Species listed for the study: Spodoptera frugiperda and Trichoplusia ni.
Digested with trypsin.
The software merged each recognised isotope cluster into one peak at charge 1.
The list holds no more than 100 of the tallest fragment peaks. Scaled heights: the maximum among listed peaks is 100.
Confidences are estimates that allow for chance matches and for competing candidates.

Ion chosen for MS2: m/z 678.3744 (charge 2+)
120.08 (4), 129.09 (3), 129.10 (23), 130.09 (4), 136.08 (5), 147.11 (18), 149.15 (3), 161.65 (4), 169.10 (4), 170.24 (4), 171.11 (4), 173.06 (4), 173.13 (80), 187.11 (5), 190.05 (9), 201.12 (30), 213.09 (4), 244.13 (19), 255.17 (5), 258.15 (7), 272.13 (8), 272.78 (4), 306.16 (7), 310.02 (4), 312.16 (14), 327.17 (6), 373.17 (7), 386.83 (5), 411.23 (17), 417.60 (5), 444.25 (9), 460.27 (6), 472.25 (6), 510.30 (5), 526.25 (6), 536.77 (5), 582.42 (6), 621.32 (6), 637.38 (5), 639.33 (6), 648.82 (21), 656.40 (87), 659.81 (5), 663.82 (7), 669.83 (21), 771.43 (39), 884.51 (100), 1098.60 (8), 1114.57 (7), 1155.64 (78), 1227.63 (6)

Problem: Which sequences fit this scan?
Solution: SLGN[+0.9840]VIDPVDVVK, 99%

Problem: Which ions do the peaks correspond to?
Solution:
m/z 129.10: y_1-H2O
m/z 130.09: y_1-NH3
m/z 147.11: y_1
m/z 171.11: internal-LG
m/z 173.06: internal-GN[+0.9840]
m/z 173.13: a_2
m/z 201.12: b_2
m/z 213.09: internal-DP
m/z 258.15: b_3
m/z 272.13: internal-GN[+0.9840]V
m/z 312.16: internal-DPV
m/z 373.17: b_4
m/z 411.23: internal-PVDV
m/z 460.27: y_4
m/z 472.25: b_5
m/z 656.40: y_6
m/z 771.43: y_7
m/z 884.51: y_8
m/z 1098.60: y_10
m/z 1155.64: y_11

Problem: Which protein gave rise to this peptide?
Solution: Valine--tRNA ligase (LOC113491923, A0A7E5V9I1, Trichoplusia ni), residues 645 to 657.